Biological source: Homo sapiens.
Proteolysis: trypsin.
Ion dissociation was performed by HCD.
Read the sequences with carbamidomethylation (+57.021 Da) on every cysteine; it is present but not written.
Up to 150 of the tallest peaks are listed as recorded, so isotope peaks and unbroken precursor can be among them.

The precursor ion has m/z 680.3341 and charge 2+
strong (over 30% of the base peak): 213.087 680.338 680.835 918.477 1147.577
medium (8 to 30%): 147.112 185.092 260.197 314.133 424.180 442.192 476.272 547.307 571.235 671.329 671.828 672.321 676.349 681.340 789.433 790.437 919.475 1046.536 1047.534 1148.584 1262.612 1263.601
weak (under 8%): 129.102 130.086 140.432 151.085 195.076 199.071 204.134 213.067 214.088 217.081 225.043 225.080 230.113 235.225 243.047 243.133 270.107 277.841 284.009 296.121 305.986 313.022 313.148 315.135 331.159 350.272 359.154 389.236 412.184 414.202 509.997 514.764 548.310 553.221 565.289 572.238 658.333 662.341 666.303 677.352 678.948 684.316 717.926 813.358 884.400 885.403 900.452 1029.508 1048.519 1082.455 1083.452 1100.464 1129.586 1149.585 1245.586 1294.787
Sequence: PDTQELEASEIK
Confidence: 0.99
Other candidates: n/a
Modifications: none | Intensity explained: 91% | Protein: ATM interactor (ATMIN, O43313) | Protein's organism: Homo sapiens | Observed mass: 1358.654 Da
Ion assignments: 129.10 y1-H2O+ | 130.09 y1-NH3+ | 147.11 y1+ | 185.09 a2+ | 195.08 b2-H2O+ | 199.07 internal-DT-H2O | 213.09 b2+ | 214.09 b2+ isotope | 217.08 internal-DT | 230.11 internal-TQ | 243.13 internal-EL | 260.20 y2+ | 296.12 b3-H2O+ | 314.13 b3+ | 315.14 b3+ isotope | 359.15 internal-TQE | 389.24 y3+ | 424.18 b4-H2O+ | 442.19 b4+ | 476.27 y4+ | 514.76 y9-H2O++ | 547.31 y5+ | 548.31 y5+ isotope | 553.22 b5-H2O+ | 565.29 y10-H2O++ | 571.24 b5+ | 572.24 b5+ isotope | 658.33 y6-H2O+ | 666.30 b6-H2O+ | 671.33 prec-H2O++ | 671.83 prec-H2O++ isotope | 676.35 y6+ | 677.35 y6+ isotope | 680.34 prec++ | 680.84 prec++ isotope | 681.34 prec++ 2nd isotope | 684.32 b6+ | 789.43 y7+ | 790.44 y7+ isotope | 813.36 b7+ | 884.40 b8+ | 885.40 b8+ isotope | 900.45 y8-H2O+ | 918.48 y8+ | 919.48 y8+ isotope | 1029.51 y9-NH3+ | 1046.54 y9+ | 1047.53 y9+ isotope | 1082.46 b10-H2O+ | 1083.45 b10-H2O+ isotope | 1100.46 b10+ | 1129.59 y10-H2O+ | 1147.58 y10+ | 1148.58 y10+ isotope | 1149.59 y10+ 2nd isotope | 1245.59 y11-NH3+ | 1262.61 y11+